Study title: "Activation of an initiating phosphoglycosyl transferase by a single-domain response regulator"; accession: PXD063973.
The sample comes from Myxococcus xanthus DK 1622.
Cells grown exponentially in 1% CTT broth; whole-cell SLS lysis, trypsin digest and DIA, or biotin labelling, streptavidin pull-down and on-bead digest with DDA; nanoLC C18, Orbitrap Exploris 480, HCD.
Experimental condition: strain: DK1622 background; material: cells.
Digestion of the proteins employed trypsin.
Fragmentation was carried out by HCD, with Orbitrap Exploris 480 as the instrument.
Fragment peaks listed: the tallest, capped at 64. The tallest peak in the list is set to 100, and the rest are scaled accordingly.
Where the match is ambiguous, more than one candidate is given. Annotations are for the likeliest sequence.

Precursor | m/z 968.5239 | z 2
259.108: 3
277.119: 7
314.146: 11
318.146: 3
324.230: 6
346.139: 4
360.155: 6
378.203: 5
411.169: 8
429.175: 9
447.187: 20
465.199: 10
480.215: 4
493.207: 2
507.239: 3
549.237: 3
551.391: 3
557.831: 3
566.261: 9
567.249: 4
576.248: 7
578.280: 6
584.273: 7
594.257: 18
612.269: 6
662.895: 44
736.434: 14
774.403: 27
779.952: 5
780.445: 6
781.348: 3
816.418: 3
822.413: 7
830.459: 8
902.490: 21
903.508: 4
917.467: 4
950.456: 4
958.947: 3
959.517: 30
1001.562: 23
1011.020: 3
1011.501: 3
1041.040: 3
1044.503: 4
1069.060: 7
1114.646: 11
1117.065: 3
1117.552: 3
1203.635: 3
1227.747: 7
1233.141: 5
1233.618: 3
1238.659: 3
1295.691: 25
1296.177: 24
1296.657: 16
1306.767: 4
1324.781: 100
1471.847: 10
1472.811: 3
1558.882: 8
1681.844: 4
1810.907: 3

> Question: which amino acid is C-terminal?
Lysine, symbol K.

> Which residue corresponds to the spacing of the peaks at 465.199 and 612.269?
The spacing of 147.070 matches phenylalanine (F), whose residue mass is 147.068.

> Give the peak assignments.
378.203 y(4), 507.239 y(5) +E, 578.280 y(6) +A, 774.403 y(8) +PV, 902.490 y(9) +K, 1001.562 y(10) +V, 1114.646 y(11) +I, 557.831 y(11)^2, 1227.747 y(12) +L, 1324.781 y(13) +P, 662.895 y(13)^2, 1471.847 y(14) +F, 736.434 y(14)^2, 779.952 y(15)^2 +S, 830.459 y(16)^2 +T, 277.119 b(2) +EF, 465.199 b(4) +TS, 612.269 b(5) +F, 822.413 b(7) +PL, 1558.882 b(14), 1306.767 y(13)-H2O, 259.108 b(2)-H2O, 360.155 b(3)-H2O, 447.187 b(4)-H2O, 594.257 b(5)-H2O, 917.467 b(8)-H2O, 584.273 a(5), 959.517 precursor-H2O^2, 324.230 PLI internal, 551.391 PLIVK internal

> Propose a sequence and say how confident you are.
1) EFTSFPLIVKPVAEGSSK: 99%

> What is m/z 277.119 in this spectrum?
It is b(2) at m/z 277.119: the first 2 residues (EF), charge 1+.

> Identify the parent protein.
D-alanine-D-alanine ligase family protein (MXAN_4097, Q1D4Z8), residues 485 to 502.

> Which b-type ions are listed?
b2, b4, b5, b7 and b14.

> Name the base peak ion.
Ion y(13) is the peak at m/z 1324.781: the last 13 residues (PLIVKPVAEGSSK), charge 1+.